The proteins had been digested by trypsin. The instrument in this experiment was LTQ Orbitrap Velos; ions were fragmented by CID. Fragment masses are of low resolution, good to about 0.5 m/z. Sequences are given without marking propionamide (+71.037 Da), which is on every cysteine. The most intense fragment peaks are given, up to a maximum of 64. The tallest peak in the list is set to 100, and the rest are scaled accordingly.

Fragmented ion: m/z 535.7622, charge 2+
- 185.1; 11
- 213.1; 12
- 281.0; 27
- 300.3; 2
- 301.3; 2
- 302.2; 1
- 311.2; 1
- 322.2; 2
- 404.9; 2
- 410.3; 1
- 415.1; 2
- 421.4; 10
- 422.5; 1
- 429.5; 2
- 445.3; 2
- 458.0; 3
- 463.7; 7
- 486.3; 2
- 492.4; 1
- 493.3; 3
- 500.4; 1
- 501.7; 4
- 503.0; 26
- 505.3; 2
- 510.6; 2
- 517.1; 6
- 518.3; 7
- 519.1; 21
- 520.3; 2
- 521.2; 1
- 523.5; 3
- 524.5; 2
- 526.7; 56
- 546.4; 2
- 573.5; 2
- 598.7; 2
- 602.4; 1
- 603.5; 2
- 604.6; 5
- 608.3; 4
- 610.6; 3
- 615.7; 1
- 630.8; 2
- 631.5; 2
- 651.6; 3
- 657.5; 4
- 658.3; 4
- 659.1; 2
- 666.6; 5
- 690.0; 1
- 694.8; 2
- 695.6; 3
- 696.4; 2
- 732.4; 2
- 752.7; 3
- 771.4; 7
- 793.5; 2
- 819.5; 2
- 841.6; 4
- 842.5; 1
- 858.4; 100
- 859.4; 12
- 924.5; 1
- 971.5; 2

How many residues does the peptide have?
It has 9 residues.

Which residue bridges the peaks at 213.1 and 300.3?
Taking the difference yields 87.2, in agreement with serine (S), residue mass 87.0.

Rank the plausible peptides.
VISYDNMTK
Confidence: 99%
Competing matches: none

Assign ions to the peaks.
y4 = 493.3; y5 +D = 608.3; y6 +Y = 771.4; y7 +S = 858.4; b2 +VI = 213.1; b3 +S = 300.3; a2 = 185.1; prec-H2O++ = 526.7; y7 iso1 = 859.4

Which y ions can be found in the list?
y4, y5, y6 and y7.

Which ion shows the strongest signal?
The m/z 858.4 peak is y7, meaning the last 7 residues (SYDNMTK), charge 1+.